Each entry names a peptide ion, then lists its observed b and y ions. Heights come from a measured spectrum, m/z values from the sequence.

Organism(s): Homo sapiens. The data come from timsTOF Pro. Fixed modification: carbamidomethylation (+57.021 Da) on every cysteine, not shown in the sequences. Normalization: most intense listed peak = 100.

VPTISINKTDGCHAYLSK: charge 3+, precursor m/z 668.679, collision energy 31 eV
pic 234.145 / 58 y2
pic 298.176 / 19 b3
pic 347.229 / 31 y3
pic 468.224 / 100 y8++
pic 510.292 / 39 y4
pic 581.329 / 77 y5
pic 697.330 / 72 y12++
pic 725.419 / 23 b7
pic 747.872 / 47 b14++
pic 753.872 / 55 y13++
pic 797.388 / 71 y14++
pic 829.404 / 40 b15++
pic 853.930 / 44 y15++
pic 885.946 / 25 b16++
pic 904.454 / 50 y16++
pic 929.462 / 63 b17++
pic 952.980 / 77 y17++
pic 1050.467 / 8 y9
pic 1069.589 / 32 b10
pic 1151.515 / 29 y10
pic 1279.610 / 9 y11
pic 1393.653 / 9 y12

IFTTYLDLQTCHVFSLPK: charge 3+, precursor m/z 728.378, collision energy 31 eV
pic 244.166 / 71 y2
pic 261.160 / 48 b2
pic 362.207 / 58 b3
pic 591.350 / 36 y5
pic 665.353 / 46 y11++
pic 690.419 / 80 y6
pic 779.408 / 11 y13++
pic 860.940 / 62 y14++
pic 911.464 / 100 y15++
pic 961.988 / 38 y16++
pic 987.508 / 49 y8
pic 1035.522 / 43 y17++
pic 1088.556 / 78 y9
pic 1329.698 / 12 y11

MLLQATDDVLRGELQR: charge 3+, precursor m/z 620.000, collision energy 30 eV
pic 245.132 / 61 b2
pic 358.216 / 38 b3
pic 416.262 / 68 y3
pic 486.274 / 37 b4
pic 543.307 / 52 y9++
pic 557.312 / 38 b5
pic 651.344 / 60 y11++
pic 686.863 / 50 y12++
pic 750.892 / 100 y13++
pic 807.434 / 76 y14++
pic 863.976 / 18 y15++

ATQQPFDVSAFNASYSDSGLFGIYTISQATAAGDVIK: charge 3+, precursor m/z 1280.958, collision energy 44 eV
pic 429.209 / 49 b4
pic 474.292 / 34 y4
pic 531.314 / 24 y5
pic 602.351 / 45 y6
pic 673.330 / 100 b6
pic 673.388 / 37 y7
pic 719.383 / 51 y14++
pic 774.436 / 20 y8
pic 788.357 / 34 b7
pic 804.436 / 29 y16++
pic 845.473 / 48 y9
pic 887.426 / 84 b8
pic 973.531 / 26 y10
pic 974.458 / 21 b9
pic 1045.495 / 40 b10
pic 1060.563 / 27 y11
pic 1173.647 / 8 y12
pic 1189.100 / 34 y23++
pic 1192.563 / 36 b11
pic 1232.616 / 8 y24++
pic 1274.695 / 18 y13
pic 1306.606 / 18 b12
pic 1377.643 / 35 b13
pic 1437.758 / 9 y14
pic 1477.724 / 34 y29++
pic 1550.842 / 20 y15
pic 1627.739 / 22 b15